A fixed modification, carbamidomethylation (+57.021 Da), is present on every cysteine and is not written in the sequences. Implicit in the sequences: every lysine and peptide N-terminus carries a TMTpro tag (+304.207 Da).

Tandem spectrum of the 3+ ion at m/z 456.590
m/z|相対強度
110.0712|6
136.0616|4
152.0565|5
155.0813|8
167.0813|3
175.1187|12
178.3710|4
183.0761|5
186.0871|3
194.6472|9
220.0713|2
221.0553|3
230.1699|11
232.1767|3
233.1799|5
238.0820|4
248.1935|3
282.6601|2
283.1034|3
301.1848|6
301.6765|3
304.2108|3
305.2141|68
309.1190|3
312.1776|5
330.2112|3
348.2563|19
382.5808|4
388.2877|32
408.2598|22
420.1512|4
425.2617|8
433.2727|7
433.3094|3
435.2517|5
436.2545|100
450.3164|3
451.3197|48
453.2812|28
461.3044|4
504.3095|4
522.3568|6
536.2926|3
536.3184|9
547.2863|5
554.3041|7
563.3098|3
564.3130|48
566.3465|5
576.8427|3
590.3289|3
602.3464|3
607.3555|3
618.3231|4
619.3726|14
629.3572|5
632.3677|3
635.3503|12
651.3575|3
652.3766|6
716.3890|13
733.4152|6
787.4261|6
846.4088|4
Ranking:
1. MQANN[-17.0265]AK (0.70)
Neutral mass: 1366.748 Da
Peak annotations: 186.0871 -> internal AN, 283.1034 -> internal ANN[-17.0265], 301.6765 -> y3-NH3^2, 305.2141 -> tag ion, 408.2598 -> a1, 433.3094 -> y1-H2O, 436.2545 -> b1, 451.3197 -> y1, 522.3568 -> y2, 536.3184 -> a2, 547.2863 -> b2-NH3, 564.3130 -> b2, 602.3464 -> y3-NH3, 607.3555 -> a3, 618.3231 -> b3-NH3, 619.3726 -> y3, 635.3503 -> b3, 716.3890 -> y4-NH3, 733.4152 -> y4, 787.4261 -> y5-NH3, 846.4088 -> b5

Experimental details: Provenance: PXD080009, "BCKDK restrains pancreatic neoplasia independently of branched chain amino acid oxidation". The sample derives from Mus musculus. The sample: material: pancreas tissue; extract: phosphopeptide enrichment (Fe-NTA). The digest was prepared with trypsin. The instrument in this experiment was Orbitrap Fusion Lumos; ions were fragmented by HCD.